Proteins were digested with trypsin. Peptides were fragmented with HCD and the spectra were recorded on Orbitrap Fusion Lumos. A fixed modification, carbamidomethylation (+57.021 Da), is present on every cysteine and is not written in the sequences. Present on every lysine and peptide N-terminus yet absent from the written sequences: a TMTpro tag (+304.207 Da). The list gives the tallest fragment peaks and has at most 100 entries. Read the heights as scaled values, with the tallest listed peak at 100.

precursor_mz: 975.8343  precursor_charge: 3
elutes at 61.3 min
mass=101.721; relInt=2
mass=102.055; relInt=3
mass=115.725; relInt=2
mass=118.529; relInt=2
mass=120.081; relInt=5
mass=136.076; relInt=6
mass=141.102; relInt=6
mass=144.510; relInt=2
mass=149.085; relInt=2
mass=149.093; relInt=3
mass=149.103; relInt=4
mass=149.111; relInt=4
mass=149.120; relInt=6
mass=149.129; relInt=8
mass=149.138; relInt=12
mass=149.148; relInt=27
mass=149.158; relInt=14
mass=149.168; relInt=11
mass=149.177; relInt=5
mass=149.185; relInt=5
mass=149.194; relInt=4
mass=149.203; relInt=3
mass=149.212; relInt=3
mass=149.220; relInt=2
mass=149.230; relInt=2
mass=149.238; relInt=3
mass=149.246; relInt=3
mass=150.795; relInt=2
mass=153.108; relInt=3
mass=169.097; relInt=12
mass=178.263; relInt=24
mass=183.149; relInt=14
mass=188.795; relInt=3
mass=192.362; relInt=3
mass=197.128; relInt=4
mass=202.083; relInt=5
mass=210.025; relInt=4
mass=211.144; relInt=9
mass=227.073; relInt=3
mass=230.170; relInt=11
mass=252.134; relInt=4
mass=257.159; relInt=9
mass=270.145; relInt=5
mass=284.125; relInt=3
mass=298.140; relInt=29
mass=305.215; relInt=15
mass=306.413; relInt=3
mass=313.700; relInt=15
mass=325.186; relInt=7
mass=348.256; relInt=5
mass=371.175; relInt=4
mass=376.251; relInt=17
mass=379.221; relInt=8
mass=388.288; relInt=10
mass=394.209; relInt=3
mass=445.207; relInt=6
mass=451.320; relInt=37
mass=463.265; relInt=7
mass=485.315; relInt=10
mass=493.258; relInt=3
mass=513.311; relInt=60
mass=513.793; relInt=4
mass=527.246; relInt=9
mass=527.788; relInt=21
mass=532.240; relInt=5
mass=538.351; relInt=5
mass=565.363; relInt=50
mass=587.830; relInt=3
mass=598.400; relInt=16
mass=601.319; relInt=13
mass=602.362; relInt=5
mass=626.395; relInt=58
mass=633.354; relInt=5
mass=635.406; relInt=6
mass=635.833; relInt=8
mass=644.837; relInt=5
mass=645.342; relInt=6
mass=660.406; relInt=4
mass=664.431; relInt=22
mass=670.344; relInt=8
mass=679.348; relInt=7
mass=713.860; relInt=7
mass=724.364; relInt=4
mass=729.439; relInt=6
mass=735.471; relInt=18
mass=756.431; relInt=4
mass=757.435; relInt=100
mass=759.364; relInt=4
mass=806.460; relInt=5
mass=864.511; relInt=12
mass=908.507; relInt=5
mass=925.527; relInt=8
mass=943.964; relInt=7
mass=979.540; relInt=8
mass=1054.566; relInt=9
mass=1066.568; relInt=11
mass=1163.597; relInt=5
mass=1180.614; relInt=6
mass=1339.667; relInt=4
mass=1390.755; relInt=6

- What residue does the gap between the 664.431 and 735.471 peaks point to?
  The separation is 71.040, consistent with alanine (A) at residue mass 71.037.

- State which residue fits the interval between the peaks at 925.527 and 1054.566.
  The observed gap, 129.039, agrees with the residue mass of glutamate (E), 129.043.

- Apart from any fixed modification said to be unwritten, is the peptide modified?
  Negative.

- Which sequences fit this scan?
  AHIMPAEFSSCPLNSDEAVNK (prob. 0.99)

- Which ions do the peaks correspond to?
  m/z 102.055: E immonium
m/z 120.081: F immonium
m/z 141.102: PA-28 internal
m/z 169.097: PA internal
m/z 183.149: PL-28 internal
m/z 202.083: NS internal
m/z 211.144: PL internal
m/z 257.159: b2^2
m/z 298.140: PAE internal
m/z 305.215: cleaved tag
m/z 313.700: b3^2
m/z 325.186: PLN internal
m/z 348.256: a1
m/z 371.175: CPL internal
m/z 376.251: b1
m/z 379.221: b4^2
m/z 445.207: PAEF internal
m/z 451.320: y1
m/z 463.265: b6^2
m/z 485.315: a2
m/z 513.311: b2
m/z 527.246: PLNSD internal
m/z 527.788: b7^2
m/z 532.240: PAEFS internal
m/z 565.363: y2
m/z 598.400: a3
m/z 601.319: b8^2
m/z 626.395: b3
m/z 635.833: b9-18^2
m/z 644.837: b9^2
m/z 645.342: b9^2 iso1
m/z 664.431: y3
m/z 679.348: b10-18^2
m/z 729.439: a4
m/z 735.471: y4
m/z 757.435: b4
m/z 759.364: b11-18^2
m/z 864.511: y5
m/z 925.527: b6
m/z 979.540: y6
m/z 1054.566: b7
m/z 1066.568: y7
m/z 1180.614: y8
m/z 1390.755: y10